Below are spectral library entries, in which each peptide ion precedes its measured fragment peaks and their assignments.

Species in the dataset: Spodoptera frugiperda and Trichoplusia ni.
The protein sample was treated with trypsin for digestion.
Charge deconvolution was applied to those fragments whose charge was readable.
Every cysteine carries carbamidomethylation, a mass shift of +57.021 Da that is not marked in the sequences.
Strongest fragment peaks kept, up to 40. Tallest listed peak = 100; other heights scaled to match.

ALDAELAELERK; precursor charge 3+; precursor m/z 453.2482
120.6051 7
129.1023 13 y1-H2O
140.1442 8
145.9902 9
154.4273 8
157.1341 77 a2
157.1464 8
159.0761 17 int. DA-CO
175.1192 11
185.1288 14 b2
187.0710 15 int. DA
201.1227 12
211.1445 13
253.2284 37
307.5771 10
316.1159 21 int. DAE
324.2284 11
342.7791 11
374.9022 12
407.1353 10
410.2655 12
519.3154 12
545.3365 12 y4
587.3094 22 y10^2
674.3818 18 y5
676.3712 11
745.4167 100 y6
858.5074 38 y7
987.5657 16 y8
Reliability: high